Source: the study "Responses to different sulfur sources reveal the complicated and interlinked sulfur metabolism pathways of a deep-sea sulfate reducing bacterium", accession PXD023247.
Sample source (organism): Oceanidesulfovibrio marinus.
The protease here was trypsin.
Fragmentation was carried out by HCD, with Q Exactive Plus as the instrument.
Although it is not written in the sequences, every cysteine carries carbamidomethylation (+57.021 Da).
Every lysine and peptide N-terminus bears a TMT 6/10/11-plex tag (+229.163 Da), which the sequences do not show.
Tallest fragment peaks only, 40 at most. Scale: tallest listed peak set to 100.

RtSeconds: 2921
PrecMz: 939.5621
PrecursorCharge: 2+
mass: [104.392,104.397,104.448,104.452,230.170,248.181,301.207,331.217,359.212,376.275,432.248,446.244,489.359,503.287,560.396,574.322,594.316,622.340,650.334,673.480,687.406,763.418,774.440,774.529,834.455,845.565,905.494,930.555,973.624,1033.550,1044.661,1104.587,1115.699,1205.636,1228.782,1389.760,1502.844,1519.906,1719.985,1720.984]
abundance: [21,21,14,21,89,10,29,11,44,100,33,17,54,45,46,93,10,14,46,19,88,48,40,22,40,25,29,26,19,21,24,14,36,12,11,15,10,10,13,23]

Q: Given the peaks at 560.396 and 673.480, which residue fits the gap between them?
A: The gap equals 113.084 and corresponds to leucine or isoleucine (L/I), which has a residue mass of 113.084.

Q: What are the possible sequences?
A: ESGFIAAQATLALK (99%)

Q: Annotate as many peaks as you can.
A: 376.275 is y1, 489.359 is y2, 560.396 is y3, 673.480 is y4, 774.529 is y5, 845.565 is y6, 973.624 is y7, 1044.661 is y8, 1115.699 is y9, 1228.782 is y10, 1519.906 is y13, 359.212 is b1, 446.244 is b2, 650.334 is b4, 763.418 is b5, 834.455 is b6, 905.494 is b7, 1033.550 is b8, 1104.587 is b9, 1205.636 is b10, 1389.760 is b12, 1502.844 is b13, 331.217 is a1, 622.340 is a4, 930.555 is p-H2O++, 230.170 is intact tag

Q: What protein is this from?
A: ATP-dependent 6-phosphofructokinase (DQK91_12980, A0A6P1ZFX2), residues 254 to 267.